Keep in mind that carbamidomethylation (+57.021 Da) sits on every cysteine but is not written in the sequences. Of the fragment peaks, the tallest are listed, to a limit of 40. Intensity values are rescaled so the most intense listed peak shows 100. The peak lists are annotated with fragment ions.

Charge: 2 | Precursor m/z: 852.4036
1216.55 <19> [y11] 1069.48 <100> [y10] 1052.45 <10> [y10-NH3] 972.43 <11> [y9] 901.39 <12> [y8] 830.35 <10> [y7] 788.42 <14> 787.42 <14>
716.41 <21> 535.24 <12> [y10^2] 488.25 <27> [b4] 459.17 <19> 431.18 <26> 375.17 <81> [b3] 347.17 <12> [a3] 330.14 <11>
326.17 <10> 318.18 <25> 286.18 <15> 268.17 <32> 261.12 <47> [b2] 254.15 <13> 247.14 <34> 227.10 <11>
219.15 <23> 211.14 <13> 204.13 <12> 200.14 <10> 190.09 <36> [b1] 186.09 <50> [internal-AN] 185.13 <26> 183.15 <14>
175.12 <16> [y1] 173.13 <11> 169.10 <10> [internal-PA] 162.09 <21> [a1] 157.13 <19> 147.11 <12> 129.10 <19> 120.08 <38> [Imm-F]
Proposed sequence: [+42.0106]-FANLFPAACTGAHER
Posterior probability: 99%
Modified residues: acetylation on the N-terminus | Calculated monoisotopic mass: 1702.7886 Da | Precursor mass error: +2.4 ppm | Share of listed intensity explained: 56% | Protein match: Nucleoside diphosphate kinase 3 (NME3, Q13232) | Species: Homo sapiens | Precursor neutral mass: 1702.793 Da | Order not shown by the fragments: C9-E14

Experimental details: The sample comes from Homo sapiens. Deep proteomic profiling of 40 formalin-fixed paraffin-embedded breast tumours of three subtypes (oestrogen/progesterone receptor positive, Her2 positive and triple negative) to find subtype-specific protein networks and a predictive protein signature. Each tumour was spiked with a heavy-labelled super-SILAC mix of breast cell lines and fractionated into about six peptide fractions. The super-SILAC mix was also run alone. Conditions of this sample: material: breast tumour tissue (FFPE) spiked with super-SILAC mix. Which fragmentation method? HCD.